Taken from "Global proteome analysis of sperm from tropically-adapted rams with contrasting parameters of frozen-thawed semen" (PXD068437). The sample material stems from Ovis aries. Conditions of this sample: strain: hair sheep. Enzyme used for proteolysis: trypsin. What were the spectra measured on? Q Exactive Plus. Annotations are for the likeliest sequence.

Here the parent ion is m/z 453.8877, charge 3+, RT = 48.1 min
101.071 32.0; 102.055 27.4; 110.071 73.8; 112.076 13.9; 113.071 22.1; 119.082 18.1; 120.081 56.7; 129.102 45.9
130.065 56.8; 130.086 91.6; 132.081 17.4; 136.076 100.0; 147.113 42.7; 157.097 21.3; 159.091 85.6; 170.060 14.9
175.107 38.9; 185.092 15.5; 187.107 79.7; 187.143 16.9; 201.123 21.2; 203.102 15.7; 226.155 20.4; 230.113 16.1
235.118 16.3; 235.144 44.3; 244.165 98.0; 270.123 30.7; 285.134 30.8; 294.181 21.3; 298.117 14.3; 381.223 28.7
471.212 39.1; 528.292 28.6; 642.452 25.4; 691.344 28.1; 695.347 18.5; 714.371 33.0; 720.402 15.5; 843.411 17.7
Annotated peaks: [(101.071, "Q immonium"), (102.055, "E immonium"), (110.071, "H immonium"), (120.081, "F immonium"), (129.102, "y1-H2O"), (130.086, "y1-NH3"), (147.113, "y1"), (159.091, "W immonium"), (175.107, "a2"), (185.092, "b2-H2O"), (203.102, "b2"), (226.155, "y2-H2O"), (230.113, "internal-TQ"), (235.118, "internal-HP"), (244.165, "y2"), (285.134, "internal-FH"), (381.223, "y3"), (471.212, "internal-WFH"), (528.292, "y4"), (714.371, "y5"), (843.411, "y6")]
Peptide call: TTQWEWFHPK (confidence 0.99)
Molecular formula: C66H86N16O16 | Matched intensity: 60% | Bond coverage: 7 of 9 | Measured neutral mass: 1358.641 Da | Residues the ladder does not order: Q3-W4